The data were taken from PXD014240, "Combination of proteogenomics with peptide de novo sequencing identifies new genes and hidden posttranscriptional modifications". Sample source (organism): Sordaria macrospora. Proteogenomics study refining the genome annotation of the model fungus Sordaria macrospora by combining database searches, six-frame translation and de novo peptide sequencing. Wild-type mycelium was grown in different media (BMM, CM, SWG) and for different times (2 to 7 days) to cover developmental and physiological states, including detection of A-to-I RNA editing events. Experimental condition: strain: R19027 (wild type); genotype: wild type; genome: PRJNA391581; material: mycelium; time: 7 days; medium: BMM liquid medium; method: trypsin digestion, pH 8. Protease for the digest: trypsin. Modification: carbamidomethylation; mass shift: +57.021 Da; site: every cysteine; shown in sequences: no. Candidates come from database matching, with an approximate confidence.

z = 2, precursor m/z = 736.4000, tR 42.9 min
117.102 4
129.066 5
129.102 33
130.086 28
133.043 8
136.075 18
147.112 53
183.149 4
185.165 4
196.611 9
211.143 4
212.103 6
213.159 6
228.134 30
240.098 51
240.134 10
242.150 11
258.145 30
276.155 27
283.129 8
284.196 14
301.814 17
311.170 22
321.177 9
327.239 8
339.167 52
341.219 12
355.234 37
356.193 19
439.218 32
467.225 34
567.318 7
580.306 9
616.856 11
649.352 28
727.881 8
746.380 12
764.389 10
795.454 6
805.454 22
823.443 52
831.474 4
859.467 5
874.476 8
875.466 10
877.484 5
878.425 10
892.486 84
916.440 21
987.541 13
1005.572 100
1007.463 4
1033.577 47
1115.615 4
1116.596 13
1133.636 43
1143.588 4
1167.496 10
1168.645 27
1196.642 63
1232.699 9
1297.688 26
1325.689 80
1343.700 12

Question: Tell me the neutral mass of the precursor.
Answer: It comes to 1470.785 Da, via (m/z − 1.00728) × 2.

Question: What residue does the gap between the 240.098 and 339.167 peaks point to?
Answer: The distance between the peaks is 99.069, which fits the residue mass of valine (V), 99.068.

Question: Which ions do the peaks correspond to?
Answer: 147.112 is y1+ +K, 276.155 is y2+ +E, 439.218 is y3+ +Y, 649.352 is y5+ +PL, 805.454 is y6+ +R, 892.486 is y7+ +S, 1005.572 is y8+ +L, 1133.636 is y9+ +Q, 567.318 is y9++, 1232.699 is y10+ +V, 616.856 is y10++, 240.098 is b2+ +[Gln->pyro-Glu]-QQ, 339.167 is b3+ +V, 467.225 is b4+ +Q, 580.306 is b5+ +L, 823.443 is b7+ +SR, 1033.577 is b9+ +PL, 1196.642 is b10+ +Y, 1325.689 is b11+ +E, 129.102 is y1-H2O+, 130.086 is y1-NH3+, 258.145 is y2-H2O+, 874.476 is y7-H2O+, 875.466 is y7-NH3+, 1115.615 is y9-H2O+, 1116.596 is y9-NH3+, 212.103 is a2+, 311.170 is a3+, 1168.645 is a10+, 1297.688 is a11+, 727.881 is parent-NH3++, 183.149 is PL-CO internal, 211.143 is PL internal, 228.134 is QV internal, 242.150 is QL internal, 341.219 is VQL internal, 356.193 is QVQ internal, 136.075 is Y immonium

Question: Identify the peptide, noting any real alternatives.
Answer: [Gln->pyro-Glu]-QQVQLSRPLYEK [99%]

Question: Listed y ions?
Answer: y1, y2, y3, y5, y6, y7, y8, y9 and y10.

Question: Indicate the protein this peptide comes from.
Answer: Nap family protein (SMACR_02618, A0A8S9A0E1), residues 31 to 42.